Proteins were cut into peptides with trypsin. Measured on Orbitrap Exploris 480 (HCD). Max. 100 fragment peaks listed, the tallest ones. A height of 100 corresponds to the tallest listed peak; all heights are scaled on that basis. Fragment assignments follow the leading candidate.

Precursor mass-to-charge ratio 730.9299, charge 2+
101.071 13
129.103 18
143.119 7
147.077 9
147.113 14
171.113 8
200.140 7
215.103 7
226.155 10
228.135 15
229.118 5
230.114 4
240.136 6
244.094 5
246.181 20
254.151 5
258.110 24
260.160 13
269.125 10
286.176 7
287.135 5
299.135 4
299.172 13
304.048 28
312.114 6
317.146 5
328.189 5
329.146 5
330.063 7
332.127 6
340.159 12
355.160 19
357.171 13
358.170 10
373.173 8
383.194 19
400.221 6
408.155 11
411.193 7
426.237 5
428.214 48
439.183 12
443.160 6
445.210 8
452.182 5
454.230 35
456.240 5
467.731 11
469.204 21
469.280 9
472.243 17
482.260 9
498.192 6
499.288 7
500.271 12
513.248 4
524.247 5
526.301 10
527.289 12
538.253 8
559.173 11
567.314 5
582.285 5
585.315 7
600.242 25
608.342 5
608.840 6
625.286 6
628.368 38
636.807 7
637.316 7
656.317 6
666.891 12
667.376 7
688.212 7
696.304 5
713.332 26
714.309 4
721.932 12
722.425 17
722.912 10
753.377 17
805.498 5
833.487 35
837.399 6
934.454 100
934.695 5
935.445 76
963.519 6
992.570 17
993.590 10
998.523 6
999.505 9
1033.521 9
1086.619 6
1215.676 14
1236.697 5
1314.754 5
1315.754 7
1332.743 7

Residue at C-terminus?
Lysine, i.e. K.

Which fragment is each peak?
129.103: y1-H2O, 147.113: y1, 226.155: b2, 246.181: y2, 469.280: b5, 526.301: b6, 608.342: b13^2, 608.840: b13^2+i, 628.368: y6, 666.891: y14^2, 721.932: precursor-H2O^2, 722.425: precursor-NH3^2, 805.498: a9, 833.487: b9, 992.570: y10, 1086.619: b12, 1215.676: b13, 1314.754: b14, 1315.754: b14+i, 1332.743: y14

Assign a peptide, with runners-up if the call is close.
{"KPGSVGPPIPGVEVK": 0.99}

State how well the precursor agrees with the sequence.
Against the calculated m/z of 730.9272, the error is +3.7 ppm.